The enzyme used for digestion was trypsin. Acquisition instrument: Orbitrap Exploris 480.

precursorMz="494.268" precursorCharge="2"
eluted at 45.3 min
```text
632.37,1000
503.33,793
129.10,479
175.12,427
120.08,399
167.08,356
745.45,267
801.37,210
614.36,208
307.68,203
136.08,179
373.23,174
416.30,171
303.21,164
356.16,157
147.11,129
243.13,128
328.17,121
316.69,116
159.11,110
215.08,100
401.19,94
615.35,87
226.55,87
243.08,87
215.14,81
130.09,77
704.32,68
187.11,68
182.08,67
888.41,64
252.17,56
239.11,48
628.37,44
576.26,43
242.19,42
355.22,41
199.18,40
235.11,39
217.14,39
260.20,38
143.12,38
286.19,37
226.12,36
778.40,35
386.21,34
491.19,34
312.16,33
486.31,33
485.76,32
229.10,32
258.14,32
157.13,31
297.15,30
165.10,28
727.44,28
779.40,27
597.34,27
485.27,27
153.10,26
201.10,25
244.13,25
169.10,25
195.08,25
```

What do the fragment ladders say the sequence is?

The precursor appears at m/z 494.268 with charge 2+; its neutral mass is 986.521 Da.

y ions read from the C-terminal end; the starting point is water plus a proton (19.018):
y1 175.12: +156.10 = R
y2 303.21: +128.09 = K
y3 416.30: +113.09 = L/I
y4 503.33: +87.03 = S
y5 632.37: +129.04 = E
y6 745.45: +113.08 = L/I
Delta (MH+ - last y): 242.08 = an unassigned stretch

b ions: N-terminus first, starting mass one proton (1.007):
b(n) 243.08: +242.07 = an unassigned stretch
b(n) 356.16: +113.08 = L/I

So far the sequence reads {242.07}LESLKR, with masses in place of the unread parts. L = Leu or Ile.

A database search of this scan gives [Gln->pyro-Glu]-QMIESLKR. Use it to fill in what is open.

Gap 242.07 -> [Gln->pyro-Glu]-QM (242.073)
Calculated mass 986.522 Da; observed 986.521 Da.

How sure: very high
Peak identities: 175.12 -> y1, 303.21 -> y2, 416.30 -> y3, 503.33 -> y4, 252.17 -> y4++, 632.37 -> y5, 316.69 -> y5++, 745.45 -> y6, 373.23 -> y6++, 243.08 -> b2, 356.16 -> b3, 286.19 -> y2-NH3, 614.36 -> y5-H2O, 307.68 -> y5-H2O++, 727.44 -> y6-H2O, 215.08 -> a2, 328.17 -> a3, 485.27 -> p-H2O++, 215.14 -> internal IE-CO, 242.19 -> internal LK, 243.13 -> internal IE, 485.76 -> p-H2O++ M+1